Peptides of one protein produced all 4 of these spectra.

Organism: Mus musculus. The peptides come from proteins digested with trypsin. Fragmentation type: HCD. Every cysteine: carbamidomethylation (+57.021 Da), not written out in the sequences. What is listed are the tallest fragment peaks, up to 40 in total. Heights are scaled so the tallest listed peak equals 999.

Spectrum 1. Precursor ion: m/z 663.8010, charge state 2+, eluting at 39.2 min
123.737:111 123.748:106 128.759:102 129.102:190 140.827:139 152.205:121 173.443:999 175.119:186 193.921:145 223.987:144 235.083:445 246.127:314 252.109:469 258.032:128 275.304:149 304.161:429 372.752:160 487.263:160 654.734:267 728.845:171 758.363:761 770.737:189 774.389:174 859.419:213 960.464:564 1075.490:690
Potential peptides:
* NHDTTPLEDER: 99%
Annotated peaks: y1 (175.119), b2-NH3 (235.083), b2 (252.109), y2 (304.161), y6 (758.363), y7 (859.419), y8 (960.464), y9 (1075.490)

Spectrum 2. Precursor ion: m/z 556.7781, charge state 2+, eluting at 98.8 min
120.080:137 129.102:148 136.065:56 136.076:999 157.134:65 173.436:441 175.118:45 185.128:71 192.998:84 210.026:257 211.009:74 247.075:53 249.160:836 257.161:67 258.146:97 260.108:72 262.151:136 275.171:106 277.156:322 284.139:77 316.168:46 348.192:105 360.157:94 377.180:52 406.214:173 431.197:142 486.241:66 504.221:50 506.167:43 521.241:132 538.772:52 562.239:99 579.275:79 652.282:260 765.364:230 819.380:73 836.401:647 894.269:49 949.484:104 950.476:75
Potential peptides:
* YLALMDMQK: 99%
Annotated peaks: y1-H2O (129.102), Imm-Y (136.076), int(LA-CO) (157.134), int(LA) (185.128), int(MD) (247.075), a2 (249.160), y2-H2O (257.161), y2-NH3 (258.146), int(MQ) (260.108), y2 (275.171), b2 (277.156), int(ALM) (316.168), b3 (348.192), int(LMD) (360.157), y3 (406.214), int(ALMD) (431.197), y4-NH3 (504.221), y4 (521.241), y5 (652.282), y6 (765.364), y7-NH3 (819.380), y7 (836.401), y8 (949.484)

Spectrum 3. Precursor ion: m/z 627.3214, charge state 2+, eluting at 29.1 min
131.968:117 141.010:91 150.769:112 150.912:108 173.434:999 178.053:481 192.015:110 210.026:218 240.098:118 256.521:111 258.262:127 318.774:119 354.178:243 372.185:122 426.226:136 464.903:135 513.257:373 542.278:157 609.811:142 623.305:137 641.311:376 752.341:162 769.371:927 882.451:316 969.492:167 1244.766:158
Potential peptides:
* LGNSIQQSHNR: 99%
Annotated peaks: b4-H2O (354.178), b4 (372.185), y3 (426.226), y4 (513.257), y9²⁺ (542.278), y5-H2O (623.305), y5 (641.311), y6-NH3 (752.341), y6 (769.371), y7 (882.451), y8 (969.492)

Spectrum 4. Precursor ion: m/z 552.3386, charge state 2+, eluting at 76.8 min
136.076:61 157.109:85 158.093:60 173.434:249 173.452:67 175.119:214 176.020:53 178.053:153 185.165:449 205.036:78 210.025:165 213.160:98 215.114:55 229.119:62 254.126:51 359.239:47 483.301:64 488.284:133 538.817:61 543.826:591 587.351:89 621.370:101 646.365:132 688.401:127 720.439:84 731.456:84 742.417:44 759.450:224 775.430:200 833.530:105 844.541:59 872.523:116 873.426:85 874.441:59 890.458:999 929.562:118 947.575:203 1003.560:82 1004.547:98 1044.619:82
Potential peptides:
* RNIVYLLGR: 99%
Annotated peaks: Imm-Y (136.076), y1-H2O (157.109), y1-NH3 (158.093), y1 (175.119), y2-NH3 (215.114), b2-NH3 (254.126), b4 (483.301), parent-NH3²⁺ (543.826), y5 (621.370), b5 (646.365), y6 (720.439), a6 (731.456), b6-NH3 (742.417), b6 (759.450), y7 (833.530), a7 (844.541), b7 (872.523), b8 (929.562), y8 (947.575)

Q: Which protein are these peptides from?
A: Tripartite motif-containing 80 (Trim80, Q3V061).

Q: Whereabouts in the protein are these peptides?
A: YLALMDMQK (22-30), NHDTTPLEDER (240-250), LGNSIQQSHNR (329-339), RNIVYLLGR (529-537).

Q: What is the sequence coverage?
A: 6% (40 of 624 residues).